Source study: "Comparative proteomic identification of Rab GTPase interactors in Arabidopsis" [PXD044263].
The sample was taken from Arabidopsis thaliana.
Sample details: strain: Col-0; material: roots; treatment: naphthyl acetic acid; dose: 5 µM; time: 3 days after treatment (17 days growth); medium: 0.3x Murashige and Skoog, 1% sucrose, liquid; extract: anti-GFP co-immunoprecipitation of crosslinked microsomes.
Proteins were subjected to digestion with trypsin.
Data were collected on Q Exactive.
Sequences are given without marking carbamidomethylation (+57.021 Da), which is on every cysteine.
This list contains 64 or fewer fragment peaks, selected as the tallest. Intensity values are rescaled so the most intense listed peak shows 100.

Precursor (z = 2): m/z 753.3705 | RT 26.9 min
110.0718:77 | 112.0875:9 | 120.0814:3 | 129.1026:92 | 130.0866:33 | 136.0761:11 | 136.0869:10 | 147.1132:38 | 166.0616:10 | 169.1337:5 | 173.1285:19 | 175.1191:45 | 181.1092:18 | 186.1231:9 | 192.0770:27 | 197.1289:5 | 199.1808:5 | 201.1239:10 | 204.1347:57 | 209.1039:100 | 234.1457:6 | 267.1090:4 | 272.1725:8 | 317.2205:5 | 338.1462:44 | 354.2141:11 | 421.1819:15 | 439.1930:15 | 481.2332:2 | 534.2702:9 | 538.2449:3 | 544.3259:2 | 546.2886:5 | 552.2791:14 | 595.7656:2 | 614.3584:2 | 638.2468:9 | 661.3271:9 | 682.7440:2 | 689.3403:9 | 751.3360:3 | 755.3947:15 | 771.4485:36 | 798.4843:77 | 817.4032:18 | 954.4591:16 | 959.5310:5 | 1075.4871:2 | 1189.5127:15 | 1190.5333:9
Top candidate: AHETLHGVDDNIGK (99%)
Modified residues: none | Monoisotopic mass: 1504.7270 Da | Mass error: -0.4 ppm | Cleavages seen: 11 of 13 | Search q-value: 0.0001 | Neutral mass: 1504.726 Da
Annotated peaks:
  147.1132 y(1) +K
  204.1347 y(2) +G
  317.2205 y(3) +I
  546.2886 y(5) +DN
  661.3271 y(6) +D
  817.4032 y(8) +GV
  954.4591 y(9) +H
  534.2702 y(10)++ +L
  209.1039 b(2) +AH
  338.1462 b(3) +E
  439.1930 b(4) +T
  552.2791 b(5) +L
  689.3403 b(6) +H
  1075.4871 b(10)
  538.2449 b(10)++
  1189.5127 b(11) +N
  129.1026 y(1)-H2O
  130.0866 y(1)-NH3
  186.1231 y(2)-H2O
  421.1819 b(4)-H2O
  181.1092 a(2)
  267.1090 HE internal
  110.0718 imm H